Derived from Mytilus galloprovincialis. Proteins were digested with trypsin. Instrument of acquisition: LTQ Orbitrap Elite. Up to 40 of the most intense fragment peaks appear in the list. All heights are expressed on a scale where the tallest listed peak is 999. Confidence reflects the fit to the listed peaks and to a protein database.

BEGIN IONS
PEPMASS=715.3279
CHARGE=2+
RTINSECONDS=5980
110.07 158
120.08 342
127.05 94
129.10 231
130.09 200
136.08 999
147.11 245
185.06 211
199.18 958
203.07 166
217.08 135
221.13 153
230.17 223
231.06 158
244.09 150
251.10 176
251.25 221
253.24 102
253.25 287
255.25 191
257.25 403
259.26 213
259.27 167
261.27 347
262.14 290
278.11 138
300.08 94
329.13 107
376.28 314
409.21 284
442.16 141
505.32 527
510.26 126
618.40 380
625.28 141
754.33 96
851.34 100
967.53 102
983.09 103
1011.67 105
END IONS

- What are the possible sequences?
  {"LIGDYNEDTFDK": 0.99}

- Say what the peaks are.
  136.08 Imm-Y | 199.18 a2 | 120.08 Imm-F | 262.14 y2 | 409.21 y3 | 147.11 y1 | 129.10 y1-H2O | 130.09 y1-NH3 | 625.28 y5 | 510.26 y4 | 851.34 y7-NH3 | 754.33 y6

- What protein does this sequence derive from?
  aspartate transaminase (MGAL_10B042773, A0A8B6GLQ5), residues 19 to 30.

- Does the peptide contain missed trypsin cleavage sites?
  None were missed.

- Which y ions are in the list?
  y1, y2, y3, y4, y5 and y6.